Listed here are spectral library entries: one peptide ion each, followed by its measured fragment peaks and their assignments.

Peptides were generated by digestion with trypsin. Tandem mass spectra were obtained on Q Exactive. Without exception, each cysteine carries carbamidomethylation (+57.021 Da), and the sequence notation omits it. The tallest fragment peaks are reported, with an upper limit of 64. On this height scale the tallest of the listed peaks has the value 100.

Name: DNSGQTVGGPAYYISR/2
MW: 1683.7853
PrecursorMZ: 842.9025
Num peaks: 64
101.0718 4 Imm-Q
136.0755 2 Imm-Y
145.0611 3 internal SG
158.0930 2 y1-17
162.0878 3
169.0974 2 internal PA
173.1289 3
175.1195 7 y1
185.0565 3
186.0880 2 internal GQ
195.0407 1
202.0835 4 a2
212.0667 2 b2-18
212.1033 6 internal GGP
213.0506 2 b2-17
213.0867 1
230.0782 13 b2
245.1247 2 y2-17
255.1087 2 internal SGQ-18
259.1055 1 internal NSG
262.1515 8 y2
269.0889 2
269.1244 4
270.1076 1
273.1202 3 internal SGQ
283.1401 2 internal GGPA
299.0995 4 b3-18
311.0980 2
317.1088 3 b3
329.1098 1
332.1613 2 internal PAY
338.1086 1
339.0939 2
356.1203 2 b4-18
356.1575 2
357.1053 2 b4-17
373.1458 1
374.1295 2 b4
375.2375 4 y3
391.1576 2
418.2091 2
446.2039 3
495.2220 2 internal PAYY
538.3003 9 y4
550.1921 1
568.2019 4
585.2277 3 b6-18
586.2157 2 b6-17
603.2382 2 b6
609.2695 2
684.3027 1 b7-18
701.3632 3 y5
869.4581 9 y7
926.4741 16 y8
965.4854 1 y9-18
966.4666 1 y9-17
983.4975 100 y9
1082.5649 30 y10
1139.5681 1
1183.6089 32 y11
1294.6416 2 y12-17
1311.6550 1 y12
1312.6808 1
1368.6865 6 y13
Estimated probability: 99%

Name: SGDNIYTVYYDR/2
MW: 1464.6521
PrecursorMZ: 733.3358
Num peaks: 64
101.0710 11
120.0813 25
129.1024 10
136.0760 59 Imm-Y
145.0614 14 b2
147.1127 8
157.0612 7
175.1195 56 y1
182.1294 13
183.1135 24 internal TV-18
192.1023 8
199.1810 6
200.1400 32 internal NI-28
201.1234 6 internal TV
210.1240 9
226.1547 6
227.1024 7
228.1346 14 internal NI
229.1194 7
230.0777 15 internal DN
237.1239 71
244.1663 23
247.1085 8
260.0884 15 b3
265.1193 15
279.0986 9 internal YD
287.0992 6 internal GDN
299.1397 9
315.1786 8
328.1516 12
329.1092 15
346.1329 6
346.1772 11
355.1986 8
357.1042 11 b4-17
357.1921 7
358.1745 7
374.1318 16 b4
375.2012 7
436.1821 9 y3-17
437.2515 16
442.1973 12
443.1806 11
453.2119 7 y3
459.2224 6 a5
470.1885 7 b5-17
487.2169 7 b5
552.2804 17
572.2230 9
599.2482 7 y4-17
616.2743 21 y4
715.3386 14 y5
724.3280 26 prec-18^2
815.3828 23
816.3880 50 y6
837.4113 24
961.4434 6 y7-18
978.4395 7
979.4546 100 y7
1000.4686 10
1087.5088 13
1088.4990 6
1092.5310 7 y8
1202.5396 20
Estimated probability: 99%

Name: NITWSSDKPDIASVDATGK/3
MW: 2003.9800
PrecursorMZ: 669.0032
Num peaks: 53
110.8577 3
120.6113 3
121.3271 3
126.9195 3
129.0660 3
129.1026 49 y1-18
130.4506 2
132.0810 4
141.1020 11
147.1131 7 y1
155.1183 19
159.0921 15 Imm-W
167.0559 6
181.0786 3
183.1122 19
187.0868 2
200.1400 100 a2
204.1347 19 y2
213.0873 5 internal PD
225.0424 4
226.1189 6
228.1346 21 b2
244.1299 6 internal DK
250.1208 3
259.1229 9
259.1673 4
260.1396 12 internal TW-28
261.1578 4
285.0097 6
288.1342 14 internal TW
305.1829 9 y3
311.1705 5 b3-18
326.1691 3 internal PDI
329.1830 7 b3
359.0285 20
361.0269 16
376.2191 11 y4
402.6989 3
431.0858 3
443.4017 6
443.4525 4
491.2446 8 y5
590.3182 4 y6
601.3265 3 y12^2
677.3521 7 y7
719.0544 29
748.3887 8 y8
773.3890 5
861.4521 4 y9
889.4475 5 y17^2
967.1711 4
1073.5420 27 y11
1564.8745 4
Estimated probability: 99%

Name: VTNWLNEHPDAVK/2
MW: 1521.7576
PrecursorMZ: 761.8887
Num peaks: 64
101.0704 3
110.0722 26 Imm-H
128.1079 15
129.0665 4
130.0869 22 y1-17
147.1132 26 y1
155.1172 4
159.0920 44 Imm-W
173.1291 20 a2
175.1189 5
183.1135 14 b2-18
187.0862 3
197.1291 4
201.1251 13 b2
213.0874 10 internal PD
215.1389 4
216.0984 14 internal TN
226.0826 5
239.1509 9
240.1352 8
246.1812 10 y2
256.1085 4
257.1976 33
259.1236 12
261.1231 5
267.1081 4 internal EH
272.1761 5
273.1356 33 internal NW-28
284.1249 28 internal PDA
297.1561 31 b3-18
301.1293 11 internal NW
315.1674 18 b3
317.2187 18 y3
332.1344 6
355.1980 17
381.1525 14 internal NEH
383.1922 14 internal PDAV
385.1525 3
402.1772 12 internal TNW
414.2135 4 internal NWL
432.2486 7 y4
449.2084 3
466.2393 4
473.2526 16
494.2353 6 internal LNEH
529.2981 100 y5
648.3451 10 y6-18
666.3530 19 y6
680.3138 5 b12-17^2
749.3427 3
777.3619 4
794.3558 4
795.3934 10 y7
848.4255 4
876.4174 11
891.4243 4 y8-18
892.4080 5 y8-17
909.4451 48 y8
994.4924 4 b8
1004.4944 4
1022.5337 45 y9
1033.4985 4
1208.5917 11 y10
1322.6567 4 y11
Estimated probability: 99%